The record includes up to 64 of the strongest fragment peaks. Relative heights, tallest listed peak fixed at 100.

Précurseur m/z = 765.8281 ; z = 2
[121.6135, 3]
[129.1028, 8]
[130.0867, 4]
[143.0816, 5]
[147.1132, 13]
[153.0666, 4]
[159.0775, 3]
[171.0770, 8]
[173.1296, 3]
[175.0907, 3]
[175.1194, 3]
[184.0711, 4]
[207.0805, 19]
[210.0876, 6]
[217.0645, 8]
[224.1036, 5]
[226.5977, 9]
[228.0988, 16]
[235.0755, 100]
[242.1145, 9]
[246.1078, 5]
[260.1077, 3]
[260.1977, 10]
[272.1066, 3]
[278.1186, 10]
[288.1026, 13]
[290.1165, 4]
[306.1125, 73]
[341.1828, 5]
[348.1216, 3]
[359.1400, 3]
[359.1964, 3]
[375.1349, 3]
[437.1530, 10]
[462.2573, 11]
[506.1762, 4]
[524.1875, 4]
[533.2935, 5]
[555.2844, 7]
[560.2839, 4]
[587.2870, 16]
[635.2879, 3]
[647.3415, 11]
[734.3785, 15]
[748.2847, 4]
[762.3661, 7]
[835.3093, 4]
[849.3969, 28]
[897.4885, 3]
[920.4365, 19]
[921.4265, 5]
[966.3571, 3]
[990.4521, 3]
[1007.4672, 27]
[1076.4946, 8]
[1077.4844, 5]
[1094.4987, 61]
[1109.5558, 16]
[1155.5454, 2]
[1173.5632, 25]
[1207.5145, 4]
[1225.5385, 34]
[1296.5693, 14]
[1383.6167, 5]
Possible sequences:
  M(ox)SAMSSASDNASDLK | 0.99
Mass error: +5.1 ppm | Matched intensity: 75% | Bond coverage: 13 of 14 | Observed mass: 1529.642 Da
Peaks accounted for:
[121.6135, 3] = unassigned
[129.1028, 8] = y1-H2O
[130.0867, 4] = y1-NH3
[143.0816, 5] = unassigned
[147.1132, 13] = y1
[153.0666, 4] = unassigned
[159.0775, 3] = SA internal
[171.0770, 8] = b2-CH4SO
[173.1296, 3] = unassigned
[175.0907, 3] = unassigned
[175.1194, 3] = unassigned
[184.0711, 4] = unassigned
[207.0805, 19] = a2
[210.0876, 6] = unassigned
[217.0645, 8] = b2-H2O
[224.1036, 5] = unassigned
[226.5977, 9] = unassigned
[228.0988, 16] = SSA-H2O internal
[235.0755, 100] = b2
[242.1145, 9] = b3-CH4SO
[246.1078, 5] = SSA internal
[260.1077, 3] = unassigned
[260.1977, 10] = y2
[272.1066, 3] = SAM-H2O internal
[278.1186, 10] = a3
[288.1026, 13] = b3-H2O
[290.1165, 4] = SAM internal
[306.1125, 73] = b3
[341.1828, 5] = unassigned
[348.1216, 3] = unassigned
[359.1400, 3] = unassigned
[359.1964, 3] = unassigned
[375.1349, 3] = unassigned
[437.1530, 10] = b4
[462.2573, 11] = y4
[506.1762, 4] = b5-H2O
[524.1875, 4] = b5
[533.2935, 5] = y5
[555.2844, 7] = unassigned
[560.2839, 4] = unassigned
[587.2870, 16] = unassigned
[635.2879, 3] = unassigned
[647.3415, 11] = y6
[734.3785, 15] = unassigned
[748.2847, 4] = unassigned
[762.3661, 7] = y7
[835.3093, 4] = unassigned
[849.3969, 28] = y8
[897.4885, 3] = unassigned
[920.4365, 19] = y9
[921.4265, 5] = unassigned
[966.3571, 3] = unassigned
[990.4521, 3] = unassigned
[1007.4672, 27] = y10
[1076.4946, 8] = y11-H2O
[1077.4844, 5] = unassigned
[1094.4987, 61] = y11
[1109.5558, 16] = unassigned
[1155.5454, 2] = unassigned
[1173.5632, 25] = unassigned
[1207.5145, 4] = unassigned
[1225.5385, 34] = y12
[1296.5693, 14] = y13
[1383.6167, 5] = y14

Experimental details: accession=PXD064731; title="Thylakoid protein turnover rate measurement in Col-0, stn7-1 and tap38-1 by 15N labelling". The sample originates from Arabidopsis thaliana. Sample conditions: strain: Col-0; genotype: wild type; treatment: 15N metabolic labelling. The protease here was trypsin. The mass spectrometer used was Orbitrap Exploris 240, with HCD as the fragmentation method.